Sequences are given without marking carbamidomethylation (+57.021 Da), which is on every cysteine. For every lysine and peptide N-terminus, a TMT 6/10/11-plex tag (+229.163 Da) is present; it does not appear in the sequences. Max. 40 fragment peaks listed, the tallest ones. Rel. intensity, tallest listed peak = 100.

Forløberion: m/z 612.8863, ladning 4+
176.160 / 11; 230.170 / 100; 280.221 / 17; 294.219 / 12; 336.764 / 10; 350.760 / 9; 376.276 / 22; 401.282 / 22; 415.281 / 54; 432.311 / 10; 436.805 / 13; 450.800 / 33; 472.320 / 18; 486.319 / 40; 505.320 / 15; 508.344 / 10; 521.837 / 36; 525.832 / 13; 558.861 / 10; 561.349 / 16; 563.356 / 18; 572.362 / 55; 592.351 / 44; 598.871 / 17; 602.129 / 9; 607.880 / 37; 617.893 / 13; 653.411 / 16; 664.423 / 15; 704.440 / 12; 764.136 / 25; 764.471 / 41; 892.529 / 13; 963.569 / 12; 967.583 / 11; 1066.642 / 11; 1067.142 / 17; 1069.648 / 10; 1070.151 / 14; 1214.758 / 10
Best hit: KLEAAATALATKSEK 99%
Molecular formula: C98[13C]16H198N22[15N]4O31
Error: +1.1 ppm
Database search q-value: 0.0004
Taxon: Mus musculus
Residues whose order the peaks leave open: T11-K12
Peak assignments: whole tag 230.170, b(1)++ 294.219, b(2)++ 350.760, y(1)+ 376.276, b(3)++ 415.281, b(4)++ 450.800, b(5)++ 486.319, y(2)+ 505.320, b(6)++ 521.837, y(5)++ 525.832, y(6)++ 561.349, b(7)-H2O++ 563.356, b(7)++ 572.362, y(3)+ 592.351, b(8)-H2O++ 598.871, b(8)++ 607.880, y(7)++ 617.893, y(8)++ 653.411, b(9)++ 664.423, b(8)+ 1214.758

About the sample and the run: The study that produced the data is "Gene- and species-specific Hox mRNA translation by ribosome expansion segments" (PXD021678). Sample origin: Mus musculus. Experimental condition: strain: C3H/10T1/2; material: cell lysate; extract: 4xS1m aptamer RNA pulldown, RNase A eluate. Proteolysis was carried out with trypsin. Acquisition: HCD on LTQ Orbitrap Elite.